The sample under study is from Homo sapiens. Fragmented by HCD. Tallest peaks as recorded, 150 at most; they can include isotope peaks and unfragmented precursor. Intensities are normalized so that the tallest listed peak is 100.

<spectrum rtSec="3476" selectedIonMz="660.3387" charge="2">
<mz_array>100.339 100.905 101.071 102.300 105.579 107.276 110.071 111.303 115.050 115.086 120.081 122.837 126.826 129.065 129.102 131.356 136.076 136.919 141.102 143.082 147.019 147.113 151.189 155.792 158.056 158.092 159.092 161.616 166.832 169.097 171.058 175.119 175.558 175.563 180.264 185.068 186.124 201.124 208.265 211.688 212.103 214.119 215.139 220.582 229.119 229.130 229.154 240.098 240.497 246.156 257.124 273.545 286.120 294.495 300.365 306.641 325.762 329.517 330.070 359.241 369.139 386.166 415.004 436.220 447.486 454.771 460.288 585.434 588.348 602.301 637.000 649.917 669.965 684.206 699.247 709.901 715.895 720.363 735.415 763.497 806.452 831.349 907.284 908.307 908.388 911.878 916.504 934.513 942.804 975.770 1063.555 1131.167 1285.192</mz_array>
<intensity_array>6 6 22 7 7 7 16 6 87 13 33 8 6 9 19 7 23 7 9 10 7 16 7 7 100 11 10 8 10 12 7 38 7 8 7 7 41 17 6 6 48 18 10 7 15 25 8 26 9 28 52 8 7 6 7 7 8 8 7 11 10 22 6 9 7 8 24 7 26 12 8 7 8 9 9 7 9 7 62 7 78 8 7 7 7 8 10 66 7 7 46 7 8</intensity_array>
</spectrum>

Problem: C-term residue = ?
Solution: R = arginine.

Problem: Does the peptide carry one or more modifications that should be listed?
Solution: Yes (carbamylation on the N-terminus).

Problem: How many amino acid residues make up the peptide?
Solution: Peptide length = 11 residues.

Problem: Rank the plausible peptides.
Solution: (+43.01)-NVEQAFQTIAR
Assignment confidence: very high, 99%

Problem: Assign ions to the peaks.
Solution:
- 101.07: immonium Q
- 120.08: immonium F
- 158.06: b1
- 158.09: y1-NH3
- 175.12: y1
- 201.12: internal-VE-CO
- 215.14: internal-TI
- 229.12: internal-VE
- 229.13: a2
- 240.10: b2-NH3
- 246.16: y2
- 257.12: b2
- 359.24: y3
- 369.14: b3-NH3
- 386.17: b3
- 460.29: y4
- 588.35: y5
- 735.42: y6
- 806.45: y7
- 916.50: y8-H2O
- 934.51: y8
- 1063.56: y9